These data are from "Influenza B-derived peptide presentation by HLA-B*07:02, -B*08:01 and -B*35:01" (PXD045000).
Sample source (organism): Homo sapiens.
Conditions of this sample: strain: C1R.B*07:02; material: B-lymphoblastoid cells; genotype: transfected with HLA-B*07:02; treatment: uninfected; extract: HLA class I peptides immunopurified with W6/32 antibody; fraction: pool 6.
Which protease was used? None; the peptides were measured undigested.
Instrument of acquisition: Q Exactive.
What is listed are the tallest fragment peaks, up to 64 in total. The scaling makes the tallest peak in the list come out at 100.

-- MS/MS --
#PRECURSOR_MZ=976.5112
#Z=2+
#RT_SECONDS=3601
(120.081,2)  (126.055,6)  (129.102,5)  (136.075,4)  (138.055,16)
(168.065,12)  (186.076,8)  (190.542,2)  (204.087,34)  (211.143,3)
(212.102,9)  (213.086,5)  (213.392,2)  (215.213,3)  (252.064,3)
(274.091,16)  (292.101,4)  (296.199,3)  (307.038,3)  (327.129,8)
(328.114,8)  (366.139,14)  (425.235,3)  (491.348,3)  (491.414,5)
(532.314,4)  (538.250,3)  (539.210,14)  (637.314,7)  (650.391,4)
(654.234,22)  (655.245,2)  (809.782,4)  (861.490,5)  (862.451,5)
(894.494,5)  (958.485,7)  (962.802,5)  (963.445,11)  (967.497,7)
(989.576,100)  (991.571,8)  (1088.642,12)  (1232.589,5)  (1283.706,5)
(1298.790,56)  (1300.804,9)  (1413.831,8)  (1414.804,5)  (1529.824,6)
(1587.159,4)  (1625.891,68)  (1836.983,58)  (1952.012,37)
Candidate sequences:
1) DPNPDDPLVPEIARIYK	99%
Modified residues: none | Formula: C88H138N22O28 | Theoretical neutral mass: 1951.0051 Da | Mass error: +1.4 ppm | Matched intensity: 67% | Cleavages seen: 8 of 16 | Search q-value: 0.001
Fragment annotation:
129.102 → y1-18
136.075 → imm. Y
211.143 → PL internal
212.102 → PN internal
213.086 → b2
327.129 → b3
328.114 → PDD internal
425.235 → DPLV internal
538.250 → PDDPL internal
539.210 → b5
637.314 → PDDPLV internal
650.391 → y5
654.234 → b6
963.445 → b9
967.497 → p-18(2+)
989.576 → y8
1088.642 → y9
1298.790 → y11
1625.891 → y14
1836.983 → y16
1952.012 → p